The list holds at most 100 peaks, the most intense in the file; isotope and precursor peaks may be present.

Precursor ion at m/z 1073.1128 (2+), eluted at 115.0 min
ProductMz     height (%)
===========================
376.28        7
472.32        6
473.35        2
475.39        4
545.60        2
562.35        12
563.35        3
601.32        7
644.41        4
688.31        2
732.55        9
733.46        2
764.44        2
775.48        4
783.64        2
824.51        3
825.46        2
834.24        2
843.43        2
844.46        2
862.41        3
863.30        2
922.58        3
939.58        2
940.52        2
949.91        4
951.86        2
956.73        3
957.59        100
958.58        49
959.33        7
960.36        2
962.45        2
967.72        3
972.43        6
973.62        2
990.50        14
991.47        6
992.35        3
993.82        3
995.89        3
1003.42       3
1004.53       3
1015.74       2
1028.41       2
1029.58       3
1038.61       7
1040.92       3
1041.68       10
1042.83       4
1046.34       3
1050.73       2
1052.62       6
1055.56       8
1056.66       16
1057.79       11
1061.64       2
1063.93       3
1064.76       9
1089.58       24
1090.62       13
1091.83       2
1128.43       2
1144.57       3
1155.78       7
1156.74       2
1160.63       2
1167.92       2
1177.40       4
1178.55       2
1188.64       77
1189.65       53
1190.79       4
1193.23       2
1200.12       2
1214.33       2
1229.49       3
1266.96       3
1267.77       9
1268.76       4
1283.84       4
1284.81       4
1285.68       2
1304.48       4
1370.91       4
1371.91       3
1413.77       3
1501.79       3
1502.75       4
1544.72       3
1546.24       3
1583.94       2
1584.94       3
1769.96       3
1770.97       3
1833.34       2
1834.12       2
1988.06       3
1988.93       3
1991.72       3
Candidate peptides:
* (tmt)-IEESSSQVVPQGISVK(tmt) | 99%
Modified residues: a TMT 6/10/11-plex tag on the N-terminus and a TMT 6/10/11-plex tag on K16; Chemical formula: C88[13C]8H163N21[15N]2O31; Precursor error: +0.7 ppm; Explained intensity: 72%; Bonds covered: 13 of 15; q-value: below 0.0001; Protein: Microtubule-actin cross-linking factor 1, isoforms 1/2/3/4/5 (MACF1, Q9UPN3); Residues: 3046-3061; Protein's organism: Homo sapiens
Interpreted peaks: 376.28 y1, 472.32 b2, 473.35 b2 13C, 475.39 y2, 562.35 y3, 563.35 y3 13C, 601.32 b3, 688.31 b4, 732.55 y5, 733.46 y5 13C, 775.48 b5, 862.41 b6, 863.30 b6 13C, 939.58 y7-H2O, 940.52 y7-NH3, 957.59 y7, 958.58 y7 13C, 972.43 b7-H2O, 990.50 b7, 991.47 b7 13C, 1038.61 y8-H2O, 1056.66 y8, 1057.79 y8 13C, 1089.58 b8, 1090.62 b8 13C, 1155.78 y9, 1156.74 y9 13C, 1160.63 a9, 1188.64 b9, 1189.65 b9 13C, 1267.77 b10-H2O, 1283.84 y10, 1285.68 b10, 1370.91 y11, 1371.91 y11 13C, 1413.77 b11, 1583.94 b13, 1769.96 b15, 1770.97 b15 13C

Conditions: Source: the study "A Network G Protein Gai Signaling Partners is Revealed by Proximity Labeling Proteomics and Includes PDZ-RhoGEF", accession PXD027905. The sample was sourced from Homo sapiens. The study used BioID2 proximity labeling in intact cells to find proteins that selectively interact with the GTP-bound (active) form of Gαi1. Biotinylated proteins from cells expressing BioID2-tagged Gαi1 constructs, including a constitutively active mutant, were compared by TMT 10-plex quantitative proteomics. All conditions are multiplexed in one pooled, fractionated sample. The proteins underwent trypsin digestion. Note that the data were acquired on Orbitrap Fusion with CID fragmentation. Fragment tolerance: 0.5 m/z.